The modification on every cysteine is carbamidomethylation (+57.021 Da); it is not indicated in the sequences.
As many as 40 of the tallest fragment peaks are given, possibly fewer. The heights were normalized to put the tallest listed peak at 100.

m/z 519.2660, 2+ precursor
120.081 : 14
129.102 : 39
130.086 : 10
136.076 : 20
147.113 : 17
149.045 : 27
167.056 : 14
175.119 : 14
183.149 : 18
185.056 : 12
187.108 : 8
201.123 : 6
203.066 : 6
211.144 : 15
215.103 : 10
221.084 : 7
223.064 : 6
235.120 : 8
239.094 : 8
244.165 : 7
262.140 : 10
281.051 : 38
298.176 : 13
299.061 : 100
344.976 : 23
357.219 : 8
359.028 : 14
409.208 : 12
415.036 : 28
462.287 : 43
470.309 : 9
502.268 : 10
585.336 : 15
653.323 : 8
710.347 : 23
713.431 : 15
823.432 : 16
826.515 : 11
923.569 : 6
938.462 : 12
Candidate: VDLGSEVYR
Confidence: confident
Lower-ranked matches: none close
Formula: C45H72N12O16 | Explained intensity: 16% | Bond coverage: 5 of 8 | Protein: PDZ and LIM domain protein 4 (PDLIM4, P50479) | Location: 184-192 | Taxon: Homo sapiens | Measured neutral mass: 1036.517 Da | Order taken from the database: S5-Y8
Interpreted peaks: 175.119 [y1], 653.323 [y5], 710.347 [y6], 823.432 [y7], 938.462 [y8], 215.103 [b2], 187.108 [a2], 136.076 [imm(Y)]
Probably co-isolated: IPLKDVVPR, 2+, precursor 518.83. Ions: 211.144 [b2], 470.309 [y4], 585.336 [y5], 713.431 [y6], 826.515 [y7], 923.569 [y8]

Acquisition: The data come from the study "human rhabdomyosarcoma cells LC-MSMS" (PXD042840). Species of origin: Homo sapiens. The sample: strain: RD cell line; EV-A71 strain H; material: cells; medium: DMEM with 2% FBS; treatment: EV-A71 infection + Pien Tze Huang; dose: 20 µg/mL Pien Tze Huang; MOI 0.01; time: 24 h. Digestion: trypsin. Instrument: Q Exactive HF; fragmentation: HCD.